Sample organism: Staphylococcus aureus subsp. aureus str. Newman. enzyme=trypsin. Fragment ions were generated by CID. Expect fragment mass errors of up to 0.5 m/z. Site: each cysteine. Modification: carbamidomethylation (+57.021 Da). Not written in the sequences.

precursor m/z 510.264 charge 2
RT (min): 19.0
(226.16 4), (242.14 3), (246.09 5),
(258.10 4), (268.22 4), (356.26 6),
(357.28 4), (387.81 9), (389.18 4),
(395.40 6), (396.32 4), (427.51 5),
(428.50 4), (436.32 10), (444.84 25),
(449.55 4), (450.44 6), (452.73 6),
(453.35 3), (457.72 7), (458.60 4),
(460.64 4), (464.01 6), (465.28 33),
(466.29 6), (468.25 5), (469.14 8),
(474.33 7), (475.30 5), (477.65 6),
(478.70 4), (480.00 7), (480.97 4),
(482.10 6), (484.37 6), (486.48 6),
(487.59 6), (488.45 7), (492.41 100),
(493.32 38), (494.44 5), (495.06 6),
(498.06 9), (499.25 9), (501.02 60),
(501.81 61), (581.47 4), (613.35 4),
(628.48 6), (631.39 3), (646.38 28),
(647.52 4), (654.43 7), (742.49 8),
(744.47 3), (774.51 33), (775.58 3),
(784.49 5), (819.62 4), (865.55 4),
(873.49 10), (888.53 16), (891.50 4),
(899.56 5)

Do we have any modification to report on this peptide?
No.

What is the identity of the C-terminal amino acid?
That is lysine (K).

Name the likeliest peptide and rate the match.
1. MNKEQLEK	firm, 99%

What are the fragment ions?
parent-H2O++ at 501.02, y6+ at 774.51, y5+ at 646.38, y7++ at 444.84, y7+ at 888.53, b7+ at 873.49, y6++ at 387.81, b3-H2O+ at 356.26, y5-H2O+ at 628.48, b2+ at 246.09, y3+ at 389.18, b5-H2O+ at 613.35, y5+ isotope at 647.52, y6+ isotope at 775.58, b6+ at 744.47, b5+ at 631.39

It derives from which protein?
Fructose-bisphosphate aldolase class 1 (fda, A6QK93), residues 1 to 8.